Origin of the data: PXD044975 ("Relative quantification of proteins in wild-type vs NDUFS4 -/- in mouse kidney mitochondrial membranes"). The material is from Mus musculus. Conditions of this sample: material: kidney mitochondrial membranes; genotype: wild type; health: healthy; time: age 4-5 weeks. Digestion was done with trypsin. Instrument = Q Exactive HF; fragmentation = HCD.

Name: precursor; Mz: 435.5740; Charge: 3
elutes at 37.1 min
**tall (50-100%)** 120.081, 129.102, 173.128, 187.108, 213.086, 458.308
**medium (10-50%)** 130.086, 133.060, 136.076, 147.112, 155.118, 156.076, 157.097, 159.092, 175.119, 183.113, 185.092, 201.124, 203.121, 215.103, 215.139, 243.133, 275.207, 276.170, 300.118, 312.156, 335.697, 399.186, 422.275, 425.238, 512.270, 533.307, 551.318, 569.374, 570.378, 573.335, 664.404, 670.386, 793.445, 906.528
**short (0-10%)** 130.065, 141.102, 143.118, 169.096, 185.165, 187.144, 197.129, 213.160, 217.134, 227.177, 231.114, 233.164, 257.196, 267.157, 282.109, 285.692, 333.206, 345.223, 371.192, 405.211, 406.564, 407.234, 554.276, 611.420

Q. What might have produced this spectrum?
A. SPDVLEIEFKK 0.99

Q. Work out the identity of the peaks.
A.
mz,ion
147.11,y1 +K
275.21,y2 +K
422.28,y3 +F
551.32,y4 +E
664.40,y5 +I
793.45,y6 +E
906.53,y7 +L
406.56,y10+++ +PDV
185.09,b2 +SP
300.12,b3 +D
399.19,b4 +V
512.27,b5 +L
129.10,y1-H2O
130.09,y1-NH3
257.20,y2-H2O
533.31,y4-H2O
267.16,y4-H2O++
282.11,b3-H2O
157.10,a2
371.19,a4
312.16,int(PDV)
405.21,int(EFK)
425.24,int(PDVL)
120.08,immonium F